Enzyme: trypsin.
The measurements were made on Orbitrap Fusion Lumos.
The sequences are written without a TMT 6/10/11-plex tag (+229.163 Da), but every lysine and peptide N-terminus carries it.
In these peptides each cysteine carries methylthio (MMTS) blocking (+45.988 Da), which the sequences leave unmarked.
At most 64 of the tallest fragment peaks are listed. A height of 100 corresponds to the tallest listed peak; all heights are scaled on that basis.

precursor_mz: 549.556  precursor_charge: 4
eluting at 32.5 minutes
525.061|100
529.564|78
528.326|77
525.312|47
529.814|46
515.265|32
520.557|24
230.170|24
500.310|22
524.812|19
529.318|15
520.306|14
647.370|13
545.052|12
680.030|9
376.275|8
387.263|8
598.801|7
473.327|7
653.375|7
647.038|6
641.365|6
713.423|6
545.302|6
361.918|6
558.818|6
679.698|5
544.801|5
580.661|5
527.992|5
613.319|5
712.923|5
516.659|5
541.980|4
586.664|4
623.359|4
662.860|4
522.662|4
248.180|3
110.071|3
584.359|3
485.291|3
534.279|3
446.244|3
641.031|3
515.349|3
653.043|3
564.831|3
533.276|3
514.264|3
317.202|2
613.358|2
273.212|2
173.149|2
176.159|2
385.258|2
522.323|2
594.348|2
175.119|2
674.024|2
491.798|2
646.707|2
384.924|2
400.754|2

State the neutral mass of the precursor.
That works out to 2194.195 Da: (m/z − 1.00728) × 4.

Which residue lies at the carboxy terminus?
Lysine, written K.

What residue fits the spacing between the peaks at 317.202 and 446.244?
The gap amounts to 129.042; the matching residue is glutamate (E) at residue mass 129.043.

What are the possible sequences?
SES[+79.9663]PKEPEQLRK
How sure: firm
Could also be: none close

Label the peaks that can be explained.
230.170 = intact tag, 317.202 = b1, 376.275 = y1, 387.263 = y4^2+, 446.244 = b2, 485.291 = b5-98^2+, 491.798 = y6-17^2+, 500.310 = y6^2+, 515.265 = b3-98, 515.349 = y2-17, 525.061 = parent-98^4+, 525.312 = parent-98^4+ isotope, 528.326 = y9^3+, 534.279 = b5^2+, 545.052 = parent-18^4+, 545.302 = parent-17^4+, 564.831 = y7^2+, 584.359 = PKE internal, 598.801 = b6^2+, 662.860 = b8-98^2+

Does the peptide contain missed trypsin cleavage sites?
2 left uncut: after K5 and R11.